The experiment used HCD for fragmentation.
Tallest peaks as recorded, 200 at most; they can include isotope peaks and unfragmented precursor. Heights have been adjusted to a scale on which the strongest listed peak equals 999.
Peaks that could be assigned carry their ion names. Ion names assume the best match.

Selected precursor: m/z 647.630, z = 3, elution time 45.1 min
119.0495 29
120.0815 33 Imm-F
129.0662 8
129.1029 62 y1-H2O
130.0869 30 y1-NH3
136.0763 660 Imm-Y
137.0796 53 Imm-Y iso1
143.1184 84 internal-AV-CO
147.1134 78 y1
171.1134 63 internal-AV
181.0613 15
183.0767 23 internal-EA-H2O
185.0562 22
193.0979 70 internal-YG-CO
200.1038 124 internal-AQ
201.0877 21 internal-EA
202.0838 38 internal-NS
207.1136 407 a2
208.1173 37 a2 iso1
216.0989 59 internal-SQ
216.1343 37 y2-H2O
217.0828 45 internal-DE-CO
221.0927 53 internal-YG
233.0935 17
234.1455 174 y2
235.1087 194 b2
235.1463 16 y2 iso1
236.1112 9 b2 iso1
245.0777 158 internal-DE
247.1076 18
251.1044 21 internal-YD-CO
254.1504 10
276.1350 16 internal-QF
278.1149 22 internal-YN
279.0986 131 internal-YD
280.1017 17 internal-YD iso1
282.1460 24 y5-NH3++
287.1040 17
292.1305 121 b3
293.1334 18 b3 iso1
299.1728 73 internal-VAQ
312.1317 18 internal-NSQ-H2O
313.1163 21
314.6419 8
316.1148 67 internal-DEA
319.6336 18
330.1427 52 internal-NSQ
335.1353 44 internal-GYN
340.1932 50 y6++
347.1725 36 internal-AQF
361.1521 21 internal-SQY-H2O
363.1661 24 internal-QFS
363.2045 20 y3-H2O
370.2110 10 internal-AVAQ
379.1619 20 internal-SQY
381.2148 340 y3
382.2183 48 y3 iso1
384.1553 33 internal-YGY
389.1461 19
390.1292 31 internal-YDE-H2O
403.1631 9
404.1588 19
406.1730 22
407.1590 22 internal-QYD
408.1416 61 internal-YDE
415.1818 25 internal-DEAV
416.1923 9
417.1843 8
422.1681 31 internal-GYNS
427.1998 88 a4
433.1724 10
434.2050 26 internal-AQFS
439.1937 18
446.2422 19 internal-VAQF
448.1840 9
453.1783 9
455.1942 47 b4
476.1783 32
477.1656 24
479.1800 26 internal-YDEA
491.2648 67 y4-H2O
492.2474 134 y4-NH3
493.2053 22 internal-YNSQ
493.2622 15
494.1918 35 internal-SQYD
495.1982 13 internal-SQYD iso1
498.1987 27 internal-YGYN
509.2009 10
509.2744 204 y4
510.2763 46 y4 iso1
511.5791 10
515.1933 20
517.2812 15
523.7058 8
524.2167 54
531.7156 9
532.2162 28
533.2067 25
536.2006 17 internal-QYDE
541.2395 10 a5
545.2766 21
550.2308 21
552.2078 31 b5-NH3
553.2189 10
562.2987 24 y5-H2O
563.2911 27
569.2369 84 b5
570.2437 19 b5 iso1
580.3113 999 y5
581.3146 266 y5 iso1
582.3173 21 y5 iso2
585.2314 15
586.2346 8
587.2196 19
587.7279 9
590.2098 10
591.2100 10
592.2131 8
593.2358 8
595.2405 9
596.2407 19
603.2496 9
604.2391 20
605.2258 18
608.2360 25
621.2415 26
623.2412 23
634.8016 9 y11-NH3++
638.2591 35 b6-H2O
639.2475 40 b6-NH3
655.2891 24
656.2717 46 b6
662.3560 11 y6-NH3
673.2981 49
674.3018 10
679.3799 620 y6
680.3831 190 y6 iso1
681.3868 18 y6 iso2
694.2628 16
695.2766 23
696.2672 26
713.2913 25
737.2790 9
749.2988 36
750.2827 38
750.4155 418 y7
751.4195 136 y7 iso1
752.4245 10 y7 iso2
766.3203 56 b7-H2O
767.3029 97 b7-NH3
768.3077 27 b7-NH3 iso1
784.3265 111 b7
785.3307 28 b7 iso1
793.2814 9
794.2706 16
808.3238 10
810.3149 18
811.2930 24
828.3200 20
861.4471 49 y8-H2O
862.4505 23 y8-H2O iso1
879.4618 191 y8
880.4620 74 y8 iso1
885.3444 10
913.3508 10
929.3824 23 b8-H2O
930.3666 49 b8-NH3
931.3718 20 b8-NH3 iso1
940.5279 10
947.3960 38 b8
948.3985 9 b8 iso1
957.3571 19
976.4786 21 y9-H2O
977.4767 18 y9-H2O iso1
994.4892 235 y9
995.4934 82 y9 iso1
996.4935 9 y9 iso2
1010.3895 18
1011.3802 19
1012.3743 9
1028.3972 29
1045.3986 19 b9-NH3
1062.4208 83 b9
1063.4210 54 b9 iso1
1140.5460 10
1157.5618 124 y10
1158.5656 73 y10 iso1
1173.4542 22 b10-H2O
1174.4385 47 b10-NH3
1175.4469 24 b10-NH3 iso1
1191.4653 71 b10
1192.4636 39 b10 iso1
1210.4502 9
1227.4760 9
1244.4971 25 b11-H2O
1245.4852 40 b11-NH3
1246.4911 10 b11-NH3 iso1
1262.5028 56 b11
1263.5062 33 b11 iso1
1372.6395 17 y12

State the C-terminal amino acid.
Lysine, written K.

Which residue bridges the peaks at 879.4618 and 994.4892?
Gap 115.0274: aspartate (D), residue mass 115.0269.

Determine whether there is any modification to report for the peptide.
Negative.

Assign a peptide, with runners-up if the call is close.
AYGYNSQYDEAVAQFSK (very high)

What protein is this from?
Nuclear autoantigenic sperm protein (NASP, P49321), residues 593 to 609.

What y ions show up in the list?
y1, y2, y3, y4, y5, y6, y7, y8, y9, y10 and y12.

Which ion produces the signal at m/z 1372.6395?
The identity of the m/z 1372.6395 peak is y12: the last 12 residues (SQYDEAVAQFSK), charge 1+.

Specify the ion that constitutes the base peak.
For m/z 580.3113, the assignment is y5: the last 5 residues (AQFSK), charge 1+.